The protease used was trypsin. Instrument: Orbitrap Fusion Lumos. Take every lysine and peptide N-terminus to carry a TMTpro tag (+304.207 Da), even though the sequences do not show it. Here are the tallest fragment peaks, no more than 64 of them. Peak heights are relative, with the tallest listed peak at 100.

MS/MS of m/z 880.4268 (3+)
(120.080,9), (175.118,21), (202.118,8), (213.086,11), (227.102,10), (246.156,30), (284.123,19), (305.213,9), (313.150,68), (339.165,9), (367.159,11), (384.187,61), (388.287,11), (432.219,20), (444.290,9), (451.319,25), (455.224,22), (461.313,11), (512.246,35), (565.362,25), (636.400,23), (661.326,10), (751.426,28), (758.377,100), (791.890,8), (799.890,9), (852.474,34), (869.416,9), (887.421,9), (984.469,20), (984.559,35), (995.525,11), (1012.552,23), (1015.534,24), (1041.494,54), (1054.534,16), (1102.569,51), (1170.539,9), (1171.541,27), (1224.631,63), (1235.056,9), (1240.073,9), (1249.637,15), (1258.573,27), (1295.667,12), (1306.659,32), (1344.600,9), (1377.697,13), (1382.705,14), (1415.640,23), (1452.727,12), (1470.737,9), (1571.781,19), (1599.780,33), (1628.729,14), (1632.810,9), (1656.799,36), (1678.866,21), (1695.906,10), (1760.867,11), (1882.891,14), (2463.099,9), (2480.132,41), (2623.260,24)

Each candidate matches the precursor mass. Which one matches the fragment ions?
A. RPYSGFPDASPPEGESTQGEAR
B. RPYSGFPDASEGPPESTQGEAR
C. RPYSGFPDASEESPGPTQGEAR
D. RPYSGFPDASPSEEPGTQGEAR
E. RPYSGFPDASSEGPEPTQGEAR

E, which is RPYSGFPDASSEGPEPTQGEAR.

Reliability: confident
Assigned peaks:
y7: 758.377
b8: 1224.631
internal PTQG: 384.187
y10: 1041.494
y10-18^2: 512.246
a6: 984.559
y2: 246.156
y14: 1415.640
b6: 1012.552
y1: 175.118
y9: 984.469
y4: 432.219
internal PDA: 284.123
b10: 1382.705
b9: 1295.667
b6-17: 995.525
b1: 461.313
y6: 661.326
intact tag: 305.213
imm(F): 120.080
y13: 1344.600
y8: 887.421
y11: 1170.539
b12^2: 799.890
y8-18: 869.416